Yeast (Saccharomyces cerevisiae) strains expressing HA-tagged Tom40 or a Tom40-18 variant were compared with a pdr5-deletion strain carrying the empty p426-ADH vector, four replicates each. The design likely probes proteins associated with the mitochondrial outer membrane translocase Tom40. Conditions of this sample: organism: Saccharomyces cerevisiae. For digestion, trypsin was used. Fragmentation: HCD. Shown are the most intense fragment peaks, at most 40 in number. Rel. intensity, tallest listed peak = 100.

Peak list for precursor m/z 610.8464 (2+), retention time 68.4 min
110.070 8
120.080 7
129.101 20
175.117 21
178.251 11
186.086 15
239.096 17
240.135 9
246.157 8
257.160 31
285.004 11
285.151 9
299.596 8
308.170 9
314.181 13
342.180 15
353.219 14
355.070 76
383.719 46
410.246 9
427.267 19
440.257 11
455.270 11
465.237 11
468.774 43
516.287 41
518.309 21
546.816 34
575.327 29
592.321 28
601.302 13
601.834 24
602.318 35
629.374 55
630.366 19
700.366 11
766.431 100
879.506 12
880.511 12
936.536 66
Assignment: AGGVGLHINNIR
Estimated confidence: 0.99
Could also be: n/a
Molecular formula: C52H89N19O15
Theoretical neutral mass: 1219.6786 Da
Precursor mass error: -0.3 ppm
Explained intensity: 71%
Bond coverage: 9 of 11
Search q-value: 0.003
Observed mass: 1219.678 Da
Annotated peaks: immonium H = 110.070, y(1) = 175.117, b(3) = 186.086, a(4) = 257.160, b(4) = 285.151, int. GLH = 308.170, a(5) = 314.181, b(5) = 342.180, y(6)++ = 383.719, a(6) = 427.267, y(7)++ = 440.257, b(6) = 455.270, y(8)++ = 468.774, y(4) = 516.287, y(9)++ = 518.309, y(10)++ = 546.816, y(11)++ = 575.327, b(7) = 592.321, prec-H2O++ = 601.834, y(5) = 629.374, y(6) = 766.431, y(7) = 879.506, y(7) iso1 = 880.511, y(8) = 936.536